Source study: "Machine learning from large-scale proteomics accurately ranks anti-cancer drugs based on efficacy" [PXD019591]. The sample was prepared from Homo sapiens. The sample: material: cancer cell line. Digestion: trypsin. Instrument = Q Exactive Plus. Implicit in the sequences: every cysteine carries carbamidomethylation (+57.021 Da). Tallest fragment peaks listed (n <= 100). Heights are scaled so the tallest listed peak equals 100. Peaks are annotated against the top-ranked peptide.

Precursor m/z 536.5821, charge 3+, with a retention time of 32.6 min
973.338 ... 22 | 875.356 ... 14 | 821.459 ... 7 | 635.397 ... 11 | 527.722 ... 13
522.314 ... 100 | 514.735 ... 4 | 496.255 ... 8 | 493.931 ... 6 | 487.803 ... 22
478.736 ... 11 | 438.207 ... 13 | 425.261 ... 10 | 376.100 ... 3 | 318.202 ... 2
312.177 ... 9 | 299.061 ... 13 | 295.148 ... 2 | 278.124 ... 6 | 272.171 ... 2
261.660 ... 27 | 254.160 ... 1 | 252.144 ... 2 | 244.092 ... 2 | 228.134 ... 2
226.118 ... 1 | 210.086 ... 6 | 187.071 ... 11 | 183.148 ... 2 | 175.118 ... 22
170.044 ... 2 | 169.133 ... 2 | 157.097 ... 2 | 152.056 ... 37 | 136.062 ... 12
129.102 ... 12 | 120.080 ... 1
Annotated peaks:
y1 175.118
y2 312.177
y3 425.261
y4 522.314
y4(2+) 261.660
y5 635.397
y5(2+) 318.202
y7 821.459
b3 376.100
b9 973.338
y2-NH3 295.148
b3-H3PO4 278.124
b9-H3PO4 875.356
int. GE 187.071
int. PQ 226.118
int. GEG 244.092
Interpretation: AHS(+79.97)PQGEGEIPLHR (0.99)
Mods: phosphorylation on S3
Formula: C65H103N22O24P
Precursor error: -0.5 ppm
Matched intensity: 59%
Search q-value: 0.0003
Protein: SH3 and multiple ankyrin repeat domains protein 3 (SHANK3, Q9BYB0)
Precursor neutral mass: 1606.724 Da
Order not fixed by the main ion series: A1-S3, P4-E7, G8-E9